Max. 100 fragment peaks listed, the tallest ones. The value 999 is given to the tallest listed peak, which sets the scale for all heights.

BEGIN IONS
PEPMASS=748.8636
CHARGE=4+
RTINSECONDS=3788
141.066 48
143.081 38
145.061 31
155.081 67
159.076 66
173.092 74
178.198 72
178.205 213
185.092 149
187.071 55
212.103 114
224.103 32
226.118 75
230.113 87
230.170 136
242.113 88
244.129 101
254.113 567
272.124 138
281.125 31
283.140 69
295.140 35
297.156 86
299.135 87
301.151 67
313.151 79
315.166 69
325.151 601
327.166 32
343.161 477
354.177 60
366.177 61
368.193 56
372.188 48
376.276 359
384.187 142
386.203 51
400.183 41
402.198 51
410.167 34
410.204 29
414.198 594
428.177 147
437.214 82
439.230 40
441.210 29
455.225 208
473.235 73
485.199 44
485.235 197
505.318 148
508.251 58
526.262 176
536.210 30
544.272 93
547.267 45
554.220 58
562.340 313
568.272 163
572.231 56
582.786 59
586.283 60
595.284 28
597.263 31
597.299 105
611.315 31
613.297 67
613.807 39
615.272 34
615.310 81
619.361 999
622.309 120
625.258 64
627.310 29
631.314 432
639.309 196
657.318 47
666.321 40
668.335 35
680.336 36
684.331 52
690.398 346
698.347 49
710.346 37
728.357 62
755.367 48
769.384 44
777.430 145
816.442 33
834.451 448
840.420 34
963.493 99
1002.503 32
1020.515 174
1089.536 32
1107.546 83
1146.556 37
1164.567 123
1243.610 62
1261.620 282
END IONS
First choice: [Acetyl]-AASAAATAAASAATAASAASGSPGSGEGSAGGEK[TMT6plex]
Estimated confidence: near certain
Could also be: none
Modified residues: acetylation on the N-terminus and a TMT 6/10/11-plex tag on K34 | Molecular formula: C117[13C]4H199N36[15N]O51 | Calculated mass: 2991.4220 Da | Mass error: +1.1 ppm | Explained intensity: 75% | Cleavages seen: 20 of 33 | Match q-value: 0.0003 | Source protein: Transcription intermediary factor 1-beta (Trim28, Q62318) | Species: Mus musculus | Measured neutral mass: 2991.425 Da
Peak labels:
y4 619.361
b4-H2O 325.151
b5 414.198
b3-H2O 254.113
b4 343.161
y7 834.451
y12++ 631.314
y1 376.276
y5 690.398
y3 562.340
y12 1261.620
b6 485.235
b8-H2O 639.309
y9 1020.515
b7-H2O 568.272
b2 185.092
y2 505.318
int. PGSGE 428.177
y6 777.430
b3 272.124
whole tag 230.170
y11 1164.567
y12-H2O++ 622.309
int. ASA-H2O 212.103
a3 244.129
y8 963.493
int. GSP 242.113
int. GSPG 299.135
int. ASA 230.113
y10 1107.546
int. AT 173.092
a4 315.166
int. PG 155.081
int. ASAA 301.151
int. AS 159.076
y12-H2O 1243.610
b9 728.357
b7 586.283
y11++ 582.786
int. GE 187.071
a5 386.203
int. AS-H2O 141.066
b8 657.318
int. PGSGEG 485.199
y13-NH3++ 666.321
int. AA 143.081
b9-H2O 710.346
y11-H2O 1146.556
y7-H2O 816.442
y10-H2O 1089.536
int. GSP-H2O 224.103
y9-H2O 1002.503
int. SG 145.061

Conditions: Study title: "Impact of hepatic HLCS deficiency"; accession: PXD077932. Organism: Mus musculus. Sample details: run type: fraction series; material: liver; genotype: Hlcs floxed; time: 24 h fasted; tmt mix: eGFP-injected control and iCre-injected Hlcs liver knockout; fraction: 18. Proteolytic enzyme: trypsin. The mass spectrometer used was Orbitrap Fusion Lumos, with HCD as the fragmentation method.